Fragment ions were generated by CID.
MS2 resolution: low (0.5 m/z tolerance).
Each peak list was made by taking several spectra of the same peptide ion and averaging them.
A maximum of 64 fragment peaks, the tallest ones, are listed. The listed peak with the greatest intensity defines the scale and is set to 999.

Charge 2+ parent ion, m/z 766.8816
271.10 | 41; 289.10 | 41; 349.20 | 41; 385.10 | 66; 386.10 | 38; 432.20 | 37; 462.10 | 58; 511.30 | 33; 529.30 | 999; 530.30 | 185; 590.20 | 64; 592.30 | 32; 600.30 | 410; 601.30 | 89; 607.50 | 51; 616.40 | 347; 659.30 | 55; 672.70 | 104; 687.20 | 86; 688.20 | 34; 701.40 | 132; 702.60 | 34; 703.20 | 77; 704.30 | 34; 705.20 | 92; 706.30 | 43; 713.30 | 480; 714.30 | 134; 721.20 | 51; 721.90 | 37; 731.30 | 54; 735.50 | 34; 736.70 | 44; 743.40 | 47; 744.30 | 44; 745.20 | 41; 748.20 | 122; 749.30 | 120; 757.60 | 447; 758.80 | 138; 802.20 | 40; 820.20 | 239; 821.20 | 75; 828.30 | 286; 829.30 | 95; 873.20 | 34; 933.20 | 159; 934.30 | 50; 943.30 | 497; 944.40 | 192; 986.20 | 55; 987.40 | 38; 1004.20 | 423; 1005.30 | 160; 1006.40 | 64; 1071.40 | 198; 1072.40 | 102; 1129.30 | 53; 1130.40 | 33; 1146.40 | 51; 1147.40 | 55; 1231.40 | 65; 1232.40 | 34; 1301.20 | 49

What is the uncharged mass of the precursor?
The m/z less the proton mass (1.00728), all multiplied by 2, is 1531.749 Da.

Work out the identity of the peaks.
| m/z | ion |
|---|---|
| 432.20 | y4 |
| 529.30 | y5 +P |
| 600.30 | y6 +A |
| 713.30 | y7 +L |
| 828.30 | y8 +D |
| 943.30 | y9 +D |
| 1071.40 | y10 +K |
| 1231.40 | y11 +C(cam) |
| 616.40 | y11^2+ |
| 672.70 | y12^2+ +I |
| 701.40 | y13^2+ +G |
| 462.10 | b4 |
| 590.20 | b5 +K |
| 705.20 | b6 +D |
| 820.20 | b7 +D |
| 933.20 | b8 +L |
| 1004.20 | b9 +A |
| 687.20 | b6-H2O |
| 802.20 | b7-H2O |
| 757.60 | precursor-H2O^2+ |
| 530.30 | y5 isotope |
| 601.30 | y6 isotope |
| 706.30 | b6 isotope |
| 714.30 | y7 isotope |
| 821.20 | b7 isotope |
| 829.30 | y8 isotope |
| 934.30 | b8 isotope |
| 944.40 | y9 isotope |
| 1005.30 | b9 isotope |
| 1072.40 | y10 isotope |
| 1232.40 | y11 isotope |

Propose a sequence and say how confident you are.
* MGIC(cam)KDDLAPSLGR	99%

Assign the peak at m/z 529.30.
Ion: y5. m/z: 529.30. Corresponds to the last 5 residues (PSLGR), charge 1+.

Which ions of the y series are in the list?
y4, y5, y6, y7, y8, y9, y10, y11, y12 and y13.

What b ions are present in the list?
b4, b5, b6, b7, b8 and b9.